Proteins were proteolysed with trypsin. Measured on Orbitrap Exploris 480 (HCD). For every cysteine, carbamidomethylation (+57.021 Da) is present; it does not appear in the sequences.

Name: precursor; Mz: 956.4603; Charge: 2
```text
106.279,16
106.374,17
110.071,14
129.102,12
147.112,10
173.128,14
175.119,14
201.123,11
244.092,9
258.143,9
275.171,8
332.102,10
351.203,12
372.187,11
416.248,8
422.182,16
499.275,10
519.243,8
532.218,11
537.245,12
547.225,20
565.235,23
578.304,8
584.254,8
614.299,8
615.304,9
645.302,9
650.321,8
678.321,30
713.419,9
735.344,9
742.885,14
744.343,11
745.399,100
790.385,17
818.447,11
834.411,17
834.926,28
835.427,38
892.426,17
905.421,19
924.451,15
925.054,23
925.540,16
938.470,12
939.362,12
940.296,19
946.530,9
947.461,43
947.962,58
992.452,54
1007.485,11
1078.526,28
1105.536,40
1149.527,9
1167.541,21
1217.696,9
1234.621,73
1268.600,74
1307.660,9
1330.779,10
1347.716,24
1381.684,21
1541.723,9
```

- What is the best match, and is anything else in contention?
  ENPSHIGVAFDPAGPTFR
Reliability: fairly high, 90%

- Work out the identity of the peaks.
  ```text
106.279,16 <n/a>
106.374,17 <n/a>
110.071,14 <immonium H>
129.102,12 <n/a>
147.112,10 <n/a>
173.128,14 <n/a>
175.119,14 <y1>
201.123,11 <n/a>
244.092,9 <b2>
258.143,9 <n/a>
275.171,8 <n/a>
332.102,10 <n/a>
351.203,12 <n/a>
372.187,11 <n/a>
416.248,8 <n/a>
422.182,16 <n/a>
499.275,10 <n/a>
519.243,8 <n/a>
532.218,11 <n/a>
537.245,12 <a5>
547.225,20 <b5-H2O>
565.235,23 <b5>
578.304,8 <n/a>
584.254,8 <n/a>
614.299,8 <n/a>
615.304,9 <n/a>
645.302,9 <n/a>
650.321,8 <a6>
678.321,30 <b6>
713.419,9 <n/a>
735.344,9 <b7>
742.885,14 <y14++>
744.343,11 <n/a>
745.399,100 <y7>
790.385,17 <n/a>
818.447,11 <n/a>
834.411,17 <b8>
834.926,28 <y16++>
835.427,38 <y16++ isotope>
892.426,17 <n/a>
905.421,19 <n/a>
924.451,15 <n/a>
925.054,23 <n/a>
925.540,16 <n/a>
938.470,12 <n/a>
939.362,12 <n/a>
940.296,19 <n/a>
946.530,9 <n/a>
947.461,43 <precursor-H2O++>
947.962,58 <precursor-NH3++>
992.452,54 <n/a>
1007.485,11 <y9>
1078.526,28 <y10>
1105.536,40 <n/a>
1149.527,9 <b11-H2O>
1167.541,21 <b11>
1217.696,9 <n/a>
1234.621,73 <y12>
1268.600,74 <n/a>
1307.660,9 <n/a>
1330.779,10 <n/a>
1347.716,24 <y13>
1381.684,21 <n/a>
1541.723,9 <n/a>
```
Apparently also in the isolation window: SLGNCIYLSDSADEIQK (2+, m/z 956.95): y1 (147.112), b2 (201.123), b3 (258.143), y2 (275.171), b4 (372.187), b5 (532.218), b6 (645.302), y8 (905.421), y9 (992.452), y10 (1105.536), y11 (1268.600), y12 (1381.684), y13 (1541.723)